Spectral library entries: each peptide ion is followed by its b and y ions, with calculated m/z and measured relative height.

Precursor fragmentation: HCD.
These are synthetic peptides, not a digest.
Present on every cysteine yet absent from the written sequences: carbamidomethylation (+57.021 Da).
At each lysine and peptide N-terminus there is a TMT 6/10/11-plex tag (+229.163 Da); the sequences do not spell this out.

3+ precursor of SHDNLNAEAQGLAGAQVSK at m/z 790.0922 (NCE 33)
232.158 2 y2^2
317.202 3 b1
342.169 17 b4^2
345.721 1 y4^2
376.276 29 y1
398.711 12 b5^2
454.261 6 b2
455.733 47 b6^2
463.308 100 y2
491.251 50 b7^2
555.773 68 b8^2
562.376 54 y3
569.288 15 b3
591.291 43 b9^2
655.320 27 b10^2
683.331 12 b4
683.831 88 b11^2
690.435 38 y4
740.373 8 b12^2
761.472 19 y5
775.892 5 b13^2
796.415 17 b5
804.402 3 b14^2
818.493 68 y6
839.921 1 b15^2
889.530 40 y7
910.458 13 b6
953.484 2 b17^2
981.495 9 b7
1002.615 5 y8
1059.636 12 y9
1110.538 13 b8
1181.575 11 b9
1187.695 2 y10
1258.732 1 y11
1309.633 4 b10
1366.655 2 b11
1479.739 1 b12

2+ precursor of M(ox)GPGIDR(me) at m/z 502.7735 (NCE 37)
189.135 100 y1
304.162 3 y2
377.206 7 b1
417.246 1 y3
434.227 4 b2
474.267 2 y4
571.320 11 y5
588.301 6 b4
628.341 30 y6
701.385 3 b5
816.412 6 b6

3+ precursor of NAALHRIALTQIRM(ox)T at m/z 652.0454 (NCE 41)
120.066 19 y1
212.105 15 y3^2
267.101 5 y2
344.213 29 b1
368.719 16 b5^2
415.250 37 b2
446.769 30 b6^2
486.287 100 b3
503.311 8 b7^2
538.830 28 b8^2
595.372 23 b9^2
599.371 92 b4
645.896 23 b10^2
709.925 64 b11^2
736.430 20 b5
766.467 17 b12^2

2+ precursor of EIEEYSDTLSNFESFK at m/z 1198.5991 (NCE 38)
359.213 100 b1
376.276 73 y1
472.297 46 b2
523.344 33 y2
601.339 60 b3
610.376 63 y3
730.382 70 b4
739.419 24 y4
886.487 21 y5
893.445 32 b5
980.477 13 b6
1000.530 13 y6
1087.562 22 y7
1095.504 43 b7
1196.552 13 b8
1200.646 8 y8
1301.694 12 y9
1309.636 7 b9
1396.668 4 b10
1416.721 4 y10
1503.753 7 y11

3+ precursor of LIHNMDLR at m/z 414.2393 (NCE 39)
175.119 26 y1
288.203 90 y2
297.202 12 b3^2
343.254 100 b1
354.224 11 b4^2
393.190 2 y6^2
403.230 9 y3
456.338 71 b2
477.257 3 b6^2
534.270 6 y4
593.397 6 b3
648.313 17 y5
785.372 3 y6

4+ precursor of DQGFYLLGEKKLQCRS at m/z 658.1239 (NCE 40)
262.151 6 y2
345.197 44 b1
422.182 6 y3
459.952 9 y7^3
473.256 22 b2
502.966 3 y8^3
521.973 6 y9^3
530.277 78 b3
550.240 9 y4
559.668 12 y10^3
597.362 6 y11^3
651.717 9 y12^3
677.346 100 b4
689.424 9 y7^2
762.433 12 y15^3
782.456 47 y9^2
790.115 9 b14^3
838.998 38 y10^2
840.409 62 b5
895.540 22 y11^2
953.493 25 b6
977.071 16 y12^2
1050.606 6 y13^2
1066.577 6 b7
1079.116 9 y14^2

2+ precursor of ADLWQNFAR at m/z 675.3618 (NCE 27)
175.119 42 y1
246.156 5 y2
301.207 21 b1
393.224 5 y3
416.234 100 b2
507.267 7 y4
529.318 25 b3
635.326 8 y5
715.398 19 b4
821.405 13 y6
843.456 15 b5
934.489 52 y7
957.499 13 b6
1049.516 13 y8
1175.605 12 b8

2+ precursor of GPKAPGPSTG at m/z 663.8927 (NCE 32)
177.087 3 y2
287.192 15 b1
361.172 20 y4
418.193 6 y5
455.300 13 b5^2
483.810 57 b6^2
515.246 88 y6
520.801 7 y9^2
532.337 4 b7^2
575.853 67 b8^2
586.283 13 y7
626.377 59 b9^2
741.502 28 b3
812.539 100 b4
966.614 19 b6
1040.594 25 y9

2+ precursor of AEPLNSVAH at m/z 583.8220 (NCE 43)
156.077 100 y1
227.114 32 y2
301.207 14 b1
326.182 3 y3
413.214 2 y4
430.250 64 b2
527.303 19 b3
640.387 31 b4
754.430 26 b5
841.462 24 b6
940.530 5 b7
1011.567 2 b8

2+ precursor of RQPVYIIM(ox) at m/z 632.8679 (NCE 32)
166.053 55 y1
279.137 32 y2
355.729 18 b4^2
437.261 57 b5^2
493.803 100 b6^2
514.330 5 b2
550.345 54 b7^2
710.451 12 b4
751.406 17 y6
873.514 40 b5
986.598 45 b6
1099.682 14 b7

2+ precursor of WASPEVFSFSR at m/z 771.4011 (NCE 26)
175.119 36 y1
416.250 82 b1
487.287 66 b2
574.319 50 b3
643.320 12 y5
742.388 50 y6
800.414 58 b5
899.482 35 b6
968.484 58 y8
1046.551 27 b7
1055.516 71 y9
1126.553 100 y10
1133.583 19 b8
1280.651 15 b9
1367.683 21 b10

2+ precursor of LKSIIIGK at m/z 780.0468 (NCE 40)
343.254 48 b1
376.276 100 y1
433.297 64 y2
450.818 17 b4^2
507.360 15 b5^2
546.381 45 y3
608.923 11 y7^2
659.465 36 y4
700.512 46 b2
772.549 13 y5
787.544 50 b3
859.581 36 y6
900.628 61 b4
1013.712 77 b5
1126.796 35 b6
1183.818 13 b7
1216.839 12 y7

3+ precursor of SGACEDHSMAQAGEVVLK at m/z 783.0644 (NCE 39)
317.202 4 b1
374.224 3 b2
376.276 52 y1
445.261 10 b3
489.360 52 y2
493.714 76 b7^2
537.230 100 b8^2
588.428 39 y3
602.750 23 b9^2
605.291 9 b4
638.268 36 b10^2
687.497 21 y4
702.298 17 b11^2
734.334 13 b5
737.816 6 b12^2
766.327 4 b13^2
816.539 6 y5
830.848 5 b14^2
849.361 76 b6
873.561 26 y6
880.383 1 b15^2
944.598 17 y7
986.420 7 b7
1072.656 5 y8
1073.452 3 b8
1143.693 6 y9
1204.492 2 b9
1274.734 2 y10
1275.530 2 b10
1361.766 2 y11